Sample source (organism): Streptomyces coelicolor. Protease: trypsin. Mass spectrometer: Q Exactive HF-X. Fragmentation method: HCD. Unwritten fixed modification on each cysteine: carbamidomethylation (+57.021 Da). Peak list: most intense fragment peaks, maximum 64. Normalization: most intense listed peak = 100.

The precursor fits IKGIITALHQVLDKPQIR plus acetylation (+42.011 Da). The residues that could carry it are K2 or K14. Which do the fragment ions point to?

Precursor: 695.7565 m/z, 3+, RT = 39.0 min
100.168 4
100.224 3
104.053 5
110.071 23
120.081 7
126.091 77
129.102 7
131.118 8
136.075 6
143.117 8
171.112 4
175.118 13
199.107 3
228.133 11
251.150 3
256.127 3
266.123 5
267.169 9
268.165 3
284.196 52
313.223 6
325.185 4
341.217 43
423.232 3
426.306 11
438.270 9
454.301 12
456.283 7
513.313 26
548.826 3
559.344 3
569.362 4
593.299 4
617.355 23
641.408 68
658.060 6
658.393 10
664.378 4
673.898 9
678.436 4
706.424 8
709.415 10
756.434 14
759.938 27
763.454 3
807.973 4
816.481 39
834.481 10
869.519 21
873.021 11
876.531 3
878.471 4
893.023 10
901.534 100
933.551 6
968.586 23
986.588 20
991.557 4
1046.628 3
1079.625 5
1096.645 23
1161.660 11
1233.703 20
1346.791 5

IK[Acetyl]GIITALHQVLDKPQIR, modified at K2. Checked against b2 at 284.196, y5 at 641.408 and y16^2 at 901.534: K2 fits, no fit for K14.

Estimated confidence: firm, 99%
Annotation:
ion	m/z
immonium H	110.071
immonium K(ac)-NH3	126.091
immonium K(ac)	143.117
b3^2	171.112
y1	175.118
internal K[Acetyl]G	228.133
internal LH	251.150
internal HQ	266.123
b2-NH3	267.169
b2	284.196
a3	313.223
b3	341.217
internal TALH	423.232
a4	426.306
b4	454.301
internal VLDK	456.283
y4	513.313
y9^2	548.826
b10^2	559.344
y10^2	617.355
y5	641.408
y17^3	658.060
y17^3+i	658.393
y11^2	673.898
y12^2	709.415
y6	756.434
y13^2	759.938
y14-NH3^2	807.973
y14^2	816.481
y7	869.519
y15^2	873.021
y16-NH3^2	893.023
y16^2	901.534
y8	968.586
y17^2	986.588
y9-NH3	1079.625
y9	1096.645
y10	1233.703
y11	1346.791